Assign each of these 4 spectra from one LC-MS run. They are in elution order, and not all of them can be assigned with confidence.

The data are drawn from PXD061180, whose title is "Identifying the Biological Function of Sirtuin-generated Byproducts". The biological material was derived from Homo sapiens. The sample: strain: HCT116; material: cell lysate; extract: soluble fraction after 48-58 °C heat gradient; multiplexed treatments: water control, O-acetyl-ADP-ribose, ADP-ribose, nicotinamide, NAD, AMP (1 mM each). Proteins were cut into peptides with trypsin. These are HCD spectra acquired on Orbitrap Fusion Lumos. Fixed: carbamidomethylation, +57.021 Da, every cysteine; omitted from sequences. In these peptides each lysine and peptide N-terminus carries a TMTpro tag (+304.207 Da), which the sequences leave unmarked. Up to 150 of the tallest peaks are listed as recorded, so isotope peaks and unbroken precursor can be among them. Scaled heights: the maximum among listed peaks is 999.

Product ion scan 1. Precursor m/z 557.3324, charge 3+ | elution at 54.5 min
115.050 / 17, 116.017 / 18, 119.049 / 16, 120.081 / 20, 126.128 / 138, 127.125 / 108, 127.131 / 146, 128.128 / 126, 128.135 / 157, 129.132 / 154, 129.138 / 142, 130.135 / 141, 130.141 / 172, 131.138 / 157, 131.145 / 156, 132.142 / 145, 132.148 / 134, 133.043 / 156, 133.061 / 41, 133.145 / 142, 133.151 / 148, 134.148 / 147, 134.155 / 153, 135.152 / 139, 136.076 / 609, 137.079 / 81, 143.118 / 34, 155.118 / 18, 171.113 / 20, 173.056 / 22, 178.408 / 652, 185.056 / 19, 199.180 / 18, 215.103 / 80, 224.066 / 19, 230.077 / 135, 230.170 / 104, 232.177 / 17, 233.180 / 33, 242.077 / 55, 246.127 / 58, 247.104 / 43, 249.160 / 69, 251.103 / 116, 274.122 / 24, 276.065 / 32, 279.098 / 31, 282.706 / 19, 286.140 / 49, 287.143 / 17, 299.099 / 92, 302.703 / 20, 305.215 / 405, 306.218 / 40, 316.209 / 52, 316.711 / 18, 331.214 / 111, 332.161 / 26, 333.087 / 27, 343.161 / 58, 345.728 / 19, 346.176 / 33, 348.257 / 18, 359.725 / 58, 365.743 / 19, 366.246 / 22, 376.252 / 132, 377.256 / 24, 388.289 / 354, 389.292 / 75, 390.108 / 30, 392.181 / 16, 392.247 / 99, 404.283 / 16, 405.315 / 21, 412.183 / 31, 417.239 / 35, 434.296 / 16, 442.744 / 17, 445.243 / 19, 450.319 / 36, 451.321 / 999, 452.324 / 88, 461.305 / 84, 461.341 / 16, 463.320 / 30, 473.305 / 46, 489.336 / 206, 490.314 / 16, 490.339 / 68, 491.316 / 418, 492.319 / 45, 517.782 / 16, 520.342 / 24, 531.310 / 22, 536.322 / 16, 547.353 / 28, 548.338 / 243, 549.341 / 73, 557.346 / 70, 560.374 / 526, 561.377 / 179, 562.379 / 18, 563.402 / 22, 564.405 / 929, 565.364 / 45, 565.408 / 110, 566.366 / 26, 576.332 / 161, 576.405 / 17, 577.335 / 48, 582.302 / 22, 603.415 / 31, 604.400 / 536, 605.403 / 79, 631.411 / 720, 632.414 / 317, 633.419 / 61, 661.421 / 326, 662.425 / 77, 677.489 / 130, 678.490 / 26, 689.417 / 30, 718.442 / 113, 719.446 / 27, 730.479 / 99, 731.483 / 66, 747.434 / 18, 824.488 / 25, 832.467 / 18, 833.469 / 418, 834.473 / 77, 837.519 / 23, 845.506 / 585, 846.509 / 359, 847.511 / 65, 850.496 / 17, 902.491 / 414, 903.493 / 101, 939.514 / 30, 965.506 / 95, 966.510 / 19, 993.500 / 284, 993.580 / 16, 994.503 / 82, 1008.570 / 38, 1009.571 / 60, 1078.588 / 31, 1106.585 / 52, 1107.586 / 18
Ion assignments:
451.32 y1
564.41 y2
604.40 b3
491.32 b2
833.47 b6
305.22 intact tag
661.42 b4
993.50 b7
130.14 tag reporter
131.14 tag reporter
128.14 tag reporter
131.15 tag reporter
133.04 imm. C(cam)
129.13 tag reporter
134.16 tag reporter
133.15 tag reporter
134.15 tag reporter
127.13 tag reporter
132.14 tag reporter
129.14 tag reporter
133.15 tag reporter
130.14 tag reporter
135.15 tag reporter
126.13 tag reporter
230.08 int. GGD
132.15 tag reporter
677.49 y3
128.13 tag reporter
718.44 b5
565.41 y2 M+1
127.13 tag reporter
392.25 b1
965.51 a7
452.32 y1 M+1
994.50 b7 M+1
605.40 b3 M+1
834.47 b6 M+1
662.43 b4 M+1
1009.57 y6
343.16 int. LGGD
1106.59 b8
473.31 b2-18
492.32 b2 M+1
306.22 intact tag M+1
1078.59 a8
463.32 a2
390.11 int. GGDC
719.45 b5 M+1
333.09 int. GDC
678.49 y3 M+1
837.52 y4
282.71 y2^2
966.51 a7 M+1
1107.59 b8 M+1
576.41 a3
434.30 y1-17
Proposed peptides:
  SVLGGDCLLK (confident, 99%)
Species: Homo sapiens; Observed mass: 1668.975 Da

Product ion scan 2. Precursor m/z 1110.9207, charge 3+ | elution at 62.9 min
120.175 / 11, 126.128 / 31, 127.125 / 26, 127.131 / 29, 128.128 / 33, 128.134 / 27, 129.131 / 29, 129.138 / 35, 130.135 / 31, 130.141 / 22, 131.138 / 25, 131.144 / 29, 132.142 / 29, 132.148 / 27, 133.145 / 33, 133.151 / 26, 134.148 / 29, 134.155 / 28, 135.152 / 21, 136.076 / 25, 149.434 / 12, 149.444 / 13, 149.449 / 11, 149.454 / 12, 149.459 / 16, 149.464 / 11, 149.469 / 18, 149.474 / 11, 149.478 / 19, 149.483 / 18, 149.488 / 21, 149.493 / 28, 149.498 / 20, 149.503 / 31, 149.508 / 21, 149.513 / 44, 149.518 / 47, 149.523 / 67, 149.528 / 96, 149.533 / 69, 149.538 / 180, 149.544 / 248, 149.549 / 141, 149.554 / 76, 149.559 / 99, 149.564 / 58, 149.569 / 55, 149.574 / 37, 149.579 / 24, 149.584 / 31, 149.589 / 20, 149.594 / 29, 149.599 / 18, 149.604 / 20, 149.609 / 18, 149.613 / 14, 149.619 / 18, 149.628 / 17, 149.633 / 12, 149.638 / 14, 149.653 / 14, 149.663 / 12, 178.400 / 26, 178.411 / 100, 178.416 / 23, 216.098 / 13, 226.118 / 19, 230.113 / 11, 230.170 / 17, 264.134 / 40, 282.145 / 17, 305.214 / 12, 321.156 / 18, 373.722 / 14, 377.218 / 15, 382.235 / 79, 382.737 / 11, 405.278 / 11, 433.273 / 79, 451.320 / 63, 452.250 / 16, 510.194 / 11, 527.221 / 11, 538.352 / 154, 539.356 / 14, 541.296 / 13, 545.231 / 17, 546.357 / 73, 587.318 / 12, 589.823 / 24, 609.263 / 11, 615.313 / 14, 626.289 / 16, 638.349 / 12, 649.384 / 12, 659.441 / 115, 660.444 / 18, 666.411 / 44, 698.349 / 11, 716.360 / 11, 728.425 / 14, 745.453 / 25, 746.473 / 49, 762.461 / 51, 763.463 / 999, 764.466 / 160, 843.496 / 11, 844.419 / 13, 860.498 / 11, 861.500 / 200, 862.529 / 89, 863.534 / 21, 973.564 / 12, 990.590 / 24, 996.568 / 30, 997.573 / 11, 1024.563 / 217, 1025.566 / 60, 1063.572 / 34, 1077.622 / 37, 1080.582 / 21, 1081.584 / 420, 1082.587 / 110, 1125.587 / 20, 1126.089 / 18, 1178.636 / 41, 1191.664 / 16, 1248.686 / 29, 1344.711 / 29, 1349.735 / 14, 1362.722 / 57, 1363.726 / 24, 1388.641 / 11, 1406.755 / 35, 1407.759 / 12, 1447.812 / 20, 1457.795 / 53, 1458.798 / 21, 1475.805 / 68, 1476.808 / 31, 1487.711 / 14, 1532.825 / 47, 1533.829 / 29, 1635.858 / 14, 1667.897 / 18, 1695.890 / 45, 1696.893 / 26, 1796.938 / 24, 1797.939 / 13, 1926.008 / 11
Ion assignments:
763.46 y4
1081.58 b7
1024.56 b6
861.50 b5
764.47 y4 M+1
538.35 y2
659.44 b3
1082.59 b7 M+1
862.53 y5
382.24 y4^2
433.27 b1
546.36 b2
1475.81 b11
451.32 y1
1025.57 b6 M+1
1362.72 b10
1457.80 b11-18
746.47 b4
1532.83 b12
1695.89 b13
666.41 y3
1178.64 b8
264.13 int. PPS-18
1077.62 y7
129.14 tag reporter
1406.76 y11
1063.57 b7-18
128.13 tag reporter
133.15 tag reporter
1476.81 b11 M+1
126.13 tag reporter
130.14 tag reporter
996.57 a6
131.14 tag reporter
127.13 tag reporter
1248.69 y9
129.13 tag reporter
134.15 tag reporter
1344.71 b10-18
132.14 tag reporter
1533.83 b12 M+1
134.16 tag reporter
128.13 tag reporter
132.15 tag reporter
127.13 tag reporter
1696.89 b13 M+1
133.15 tag reporter
131.14 tag reporter
136.08 imm. Y
745.45 y4-18
990.59 y6
1796.94 b14
1363.73 b10 M+1
130.14 tag reporter
1458.80 b11-18 M+1
863.53 y5 M+1
135.15 tag reporter
1447.81 a11
1125.59 y19^2
226.12 int. PQ
1667.90 a13
1126.09 y19^2 M+1
660.44 b3 M+1
282.15 int. PPS
452.25 int. PPSLG
1191.66 y8
539.36 y2 M+1
1349.74 y10
615.31 int. PPSLGY
1635.86 y13
373.72 y4-17^2
216.10 int. SQ
1797.94 b14 M+1
649.38 y3-17
973.56 y6-17
305.21 intact tag
1407.76 y11 M+1
405.28 a1
230.11 int. TQ
997.57 a6 M+1
382.74 y4^2 M+1
843.50 b5-18
Proposed peptides:
  QLLSDYGPPSLGYTQGTGNSQVPQSK (confident, 99%)
Species: Homo sapiens; Observed mass: 3329.740 Da

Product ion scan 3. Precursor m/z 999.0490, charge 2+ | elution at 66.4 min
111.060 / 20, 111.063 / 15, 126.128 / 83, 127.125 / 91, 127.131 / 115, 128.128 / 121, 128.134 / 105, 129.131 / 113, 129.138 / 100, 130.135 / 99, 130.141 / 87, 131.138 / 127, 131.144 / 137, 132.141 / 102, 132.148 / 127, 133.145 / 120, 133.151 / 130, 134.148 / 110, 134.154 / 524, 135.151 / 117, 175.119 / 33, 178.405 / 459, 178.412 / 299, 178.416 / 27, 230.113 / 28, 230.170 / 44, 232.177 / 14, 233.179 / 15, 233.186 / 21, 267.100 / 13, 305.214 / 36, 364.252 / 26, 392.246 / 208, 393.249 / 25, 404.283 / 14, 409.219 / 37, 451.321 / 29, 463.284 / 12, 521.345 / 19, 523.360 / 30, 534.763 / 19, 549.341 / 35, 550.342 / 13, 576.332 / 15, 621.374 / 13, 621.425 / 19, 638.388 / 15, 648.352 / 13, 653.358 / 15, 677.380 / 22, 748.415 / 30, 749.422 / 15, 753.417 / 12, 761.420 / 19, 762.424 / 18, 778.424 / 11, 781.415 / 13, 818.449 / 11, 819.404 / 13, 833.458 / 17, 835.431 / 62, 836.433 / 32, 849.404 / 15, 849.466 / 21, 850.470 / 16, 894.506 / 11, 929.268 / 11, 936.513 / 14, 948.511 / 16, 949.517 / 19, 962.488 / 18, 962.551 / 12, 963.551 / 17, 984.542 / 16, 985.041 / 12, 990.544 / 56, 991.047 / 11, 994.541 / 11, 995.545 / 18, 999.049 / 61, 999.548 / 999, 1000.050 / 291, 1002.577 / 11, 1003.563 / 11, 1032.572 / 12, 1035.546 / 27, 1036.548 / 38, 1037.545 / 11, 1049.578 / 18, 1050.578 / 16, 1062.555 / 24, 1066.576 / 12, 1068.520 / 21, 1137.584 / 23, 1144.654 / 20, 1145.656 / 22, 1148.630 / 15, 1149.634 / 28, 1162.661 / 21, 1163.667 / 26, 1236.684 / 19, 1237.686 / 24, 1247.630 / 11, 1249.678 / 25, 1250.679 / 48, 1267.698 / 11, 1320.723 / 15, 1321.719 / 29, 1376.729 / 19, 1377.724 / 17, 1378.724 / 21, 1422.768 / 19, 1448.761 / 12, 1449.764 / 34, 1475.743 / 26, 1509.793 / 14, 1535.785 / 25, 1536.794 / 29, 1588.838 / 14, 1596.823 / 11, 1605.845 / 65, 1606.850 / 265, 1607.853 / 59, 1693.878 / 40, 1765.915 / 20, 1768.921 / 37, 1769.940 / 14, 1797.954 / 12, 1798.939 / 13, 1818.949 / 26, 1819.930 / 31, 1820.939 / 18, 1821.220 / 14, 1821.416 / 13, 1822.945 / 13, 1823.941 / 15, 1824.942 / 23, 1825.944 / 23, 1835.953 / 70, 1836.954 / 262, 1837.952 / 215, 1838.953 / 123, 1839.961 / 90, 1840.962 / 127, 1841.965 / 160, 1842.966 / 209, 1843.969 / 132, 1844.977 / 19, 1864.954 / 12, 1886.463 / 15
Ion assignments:
134.15 tag reporter
392.25 b1
131.14 tag reporter
133.15 tag reporter
131.14 tag reporter
132.15 tag reporter
128.13 tag reporter
133.15 tag reporter
135.15 tag reporter
127.13 tag reporter
129.13 tag reporter
134.15 tag reporter
128.13 tag reporter
132.14 tag reporter
129.14 tag reporter
130.14 tag reporter
127.13 tag reporter
130.14 tag reporter
126.13 tag reporter
1605.85 y15
835.43 y7
999.05 prec^2
409.22 y3
305.21 intact tag
175.12 y1
836.43 y7 M+1
748.42 b5
1035.55 y9
364.25 a1
1163.67 b9 M+1
1249.68 y11
393.25 b1 M+1
677.38 b4
1145.66 b9-18 M+1
849.47 b6
1162.66 b9
1144.65 b9-18
949.52 y8 M+1
1049.58 b8
948.51 y8
850.47 b6 M+1
1050.58 b8 M+1
1320.72 y12
749.42 b5 M+1
576.33 b3
1148.63 y10
962.55 b7
Proposed peptides:
  SPSTATLSLPSLEAYR (confident, 99%)
Species: Homo sapiens; Observed mass: 1996.083 Da

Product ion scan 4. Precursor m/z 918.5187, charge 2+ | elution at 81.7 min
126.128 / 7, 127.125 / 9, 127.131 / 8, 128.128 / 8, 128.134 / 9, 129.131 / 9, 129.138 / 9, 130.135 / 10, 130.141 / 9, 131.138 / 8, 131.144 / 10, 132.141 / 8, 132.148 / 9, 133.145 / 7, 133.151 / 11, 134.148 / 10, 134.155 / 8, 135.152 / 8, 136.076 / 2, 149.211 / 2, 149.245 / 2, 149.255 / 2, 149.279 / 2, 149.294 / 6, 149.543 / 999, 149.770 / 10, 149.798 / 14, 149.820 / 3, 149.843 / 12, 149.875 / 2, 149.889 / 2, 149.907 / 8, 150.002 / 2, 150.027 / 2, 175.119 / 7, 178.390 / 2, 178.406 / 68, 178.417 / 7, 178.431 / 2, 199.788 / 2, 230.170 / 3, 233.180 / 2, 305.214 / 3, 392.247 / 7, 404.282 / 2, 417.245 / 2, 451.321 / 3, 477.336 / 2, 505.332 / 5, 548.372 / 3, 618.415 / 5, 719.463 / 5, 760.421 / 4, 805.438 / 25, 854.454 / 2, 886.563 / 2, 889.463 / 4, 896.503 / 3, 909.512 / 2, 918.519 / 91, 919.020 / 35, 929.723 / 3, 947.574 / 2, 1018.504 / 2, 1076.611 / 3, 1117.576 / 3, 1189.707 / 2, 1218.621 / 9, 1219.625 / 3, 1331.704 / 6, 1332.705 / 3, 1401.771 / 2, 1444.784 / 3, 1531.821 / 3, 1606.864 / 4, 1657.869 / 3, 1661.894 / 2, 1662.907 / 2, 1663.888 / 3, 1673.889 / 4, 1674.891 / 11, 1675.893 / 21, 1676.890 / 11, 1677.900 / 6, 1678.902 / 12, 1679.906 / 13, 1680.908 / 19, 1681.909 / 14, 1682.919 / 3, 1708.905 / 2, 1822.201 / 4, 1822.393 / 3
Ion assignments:
918.52 prec^2
919.02 prec^2 M+1
133.15 tag reporter
131.14 tag reporter
134.15 tag reporter
130.14 tag reporter
132.15 tag reporter
129.13 tag reporter
1218.62 y10
128.13 tag reporter
130.14 tag reporter
129.14 tag reporter
127.13 tag reporter
131.14 tag reporter
127.13 tag reporter
128.13 tag reporter
134.16 tag reporter
132.14 tag reporter
135.15 tag reporter
392.25 b1
133.15 tag reporter
126.13 tag reporter
175.12 y1
1331.70 y11
719.46 b4
618.42 b3
505.33 b2
889.46 y7
760.42 y6
1332.71 y11 M+1
1444.78 y12
305.21 intact tag
1117.58 y9
1076.61 b7
1219.63 y10 M+1
1018.50 y8
947.57 b6
417.25 y3
1661.89 b12
909.51 prec-18^2
477.34 a2
1189.71 b8
1662.91 b12 M+1
1401.77 b10-18
Proposed peptides:
  SIITVEELTEIER (tentative, 60%)
Observed mass: 1835.023 Da